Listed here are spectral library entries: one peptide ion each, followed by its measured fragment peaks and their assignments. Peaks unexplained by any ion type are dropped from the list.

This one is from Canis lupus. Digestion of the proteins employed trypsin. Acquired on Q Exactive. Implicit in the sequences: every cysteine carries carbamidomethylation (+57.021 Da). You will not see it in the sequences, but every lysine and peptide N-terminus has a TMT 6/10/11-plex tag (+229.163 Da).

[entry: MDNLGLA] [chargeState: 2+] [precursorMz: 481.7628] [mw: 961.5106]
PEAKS
<143.118, 213> [internal LG-28]
<171.113, 81> [internal LG]
<203.139, 133> [y2]
<230.170, 249> [cleaved tag]
<333.217, 38> [a1]
<361.211, 91> [b1]
<476.238, 345> [b2]
<562.283, 102> [a3]
<572.268, 18> [b3-18]
<573.256, 15> [b3-17]
<590.280, 999> [b3]
<602.314, 59> [y6]
<675.369, 191> [a4]
<685.354, 48> [b4-18]
<703.364, 239> [b4]
<732.391, 38> [a5]
<743.356, 31> [b5-17]
<760.386, 731> [b5]
$$$$
How sure: good, 90%

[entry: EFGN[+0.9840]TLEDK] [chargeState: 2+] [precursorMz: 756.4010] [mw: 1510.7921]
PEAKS
<120.081, 38> [Imm-F]
<230.170, 999> [cleaved tag]
<331.218, 145> [a1]
<359.212, 270> [b1]
<376.275, 597> [y1]
<478.286, 31> [a2]
<491.302, 126> [y2]
<506.278, 82> [b2]
<563.306, 30> [b3]
<620.343, 73> [y3]
<678.329, 274> [b4]
<733.431, 50> [y4]
<747.398, 86> [prec-18^2]
<779.378, 70> [b5]
<834.477, 156> [y5]
<892.464, 53> [b6]
<949.495, 24> [y6]
<1006.524, 56> [y7]
<1021.508, 69> [b7]
<1136.531, 168> [b8]
<1153.593, 94> [y8]
$$$$
How sure: firm, 99%

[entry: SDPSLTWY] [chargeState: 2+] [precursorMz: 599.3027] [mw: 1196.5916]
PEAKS
<136.076, 134> [Imm-Y]
<159.092, 999> [Imm-W]
<182.081, 46> [y1]
<230.171, 512> [cleaved tag]
<317.202, 36> [b1]
<368.158, 27> [y2]
<432.230, 388> [b2]
<616.314, 190> [b4]
<701.398, 118> [a5]
<729.398, 150> [b5]
<802.449, 46> [a6]
<812.434, 143> [b6-18]
<830.445, 109> [b6]
$$$$
How sure: firm, 99%

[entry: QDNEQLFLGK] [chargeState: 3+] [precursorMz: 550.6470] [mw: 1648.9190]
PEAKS
<101.071, 130> [Imm-Q]
<102.055, 167> [Imm-E]
<120.081, 908> [Imm-F]
<230.170, 326> [cleaved tag]
<233.165, 123> [internal LF-28]
<261.159, 35> [internal LF]
<330.237, 22> [a1]
<358.228, 122> [b1]
<376.276, 199> [y1]
<433.297, 999> [y2]
<473.257, 175> [b2]
<546.381, 495> [y3]
<570.277, 21> [b3-17]
<587.298, 254> [b3]
<688.346, 76> [a4]
<693.450, 269> [y4]
<716.341, 292> [b4]
<806.536, 55> [y5]
<816.405, 96> [a5]
<827.376, 26> [b5-17]
<844.400, 562> [b5]
<929.487, 54> [a6]
<957.485, 186> [b6]
<1104.556, 37> [b7]
$$$$
How sure: firm, 99%

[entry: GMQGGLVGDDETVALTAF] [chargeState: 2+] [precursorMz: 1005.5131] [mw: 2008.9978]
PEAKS
<120.081, 160> [Imm-F]
<145.097, 156> [internal TA-28]
<157.133, 65> [internal AL-28]
<166.086, 123> [y1]
<171.113, 57> [internal GL]
<173.092, 178> [internal TA]
<173.128, 68> [internal TV-28]
<185.128, 88> [internal AL]
<197.129, 112> [internal LT-18]
<201.123, 93> [internal TV]
<215.139, 91> [internal LT]
<230.170, 204> [cleaved tag]
<237.123, 94> [y2]
<245.076, 136> [internal DE]
<268.166, 190> [internal ALT-18]
<286.175, 77> [internal ALT]
<288.082, 119> [internal GDD]
<328.114, 153> [internal DET-18]
<346.124, 59> [internal DET]
<417.126, 92> [internal GDDE]
<418.233, 58> [b2]
<546.291, 157> [b3]
<603.315, 70> [b4]
<660.333, 290> [b5]
<745.426, 130> [a6]
<773.418, 838> [b6]
<844.491, 58> [a7]
<872.486, 999> [b7]
<929.507, 149> [b8]
<1044.536, 279> [b9]
<1159.562, 191> [b10]
<1288.606, 172> [b11]
<1371.643, 297> [b12-18]
<1389.654, 194> [b12]
<1488.722, 85> [b13]
<1559.754, 100> [b14]
$$$$
How sure: good, 90%

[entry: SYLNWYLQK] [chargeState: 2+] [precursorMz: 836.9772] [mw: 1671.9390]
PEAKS
<101.071, 93> [Imm-Q]
<136.076, 262> [Imm-Y]
<159.092, 103> [Imm-W]
<230.170, 999> [cleaved tag]
<289.208, 92> [a1]
<301.128, 32> [internal NW]
<317.203, 276> [b1]
<376.276, 486> [y1]
<452.271, 112> [a2]
<464.193, 40> [internal NWY]
<480.266, 293> [b2]
<487.311, 53> [y2-17]
<504.335, 236> [y2]
<565.356, 86> [a3]
<593.351, 194> [b3]
<617.419, 214> [y3]
<679.398, 50> [a4]
<707.393, 298> [b4]
<780.480, 181> [y4]
<827.972, 52> [prec-18^2]
<828.467, 150> [prec-17^2]
<865.479, 109> [a5]
<893.472, 189> [b5]
<966.563, 102> [y5]
<1028.544, 45> [a6]
<1056.538, 167> [b6]
<1080.608, 122> [y6]
<1169.626, 98> [b7]
<1193.696, 65> [y7]
<1297.685, 41> [b8]
<1356.758, 35> [y8]
$$$$
How sure: firm, 99%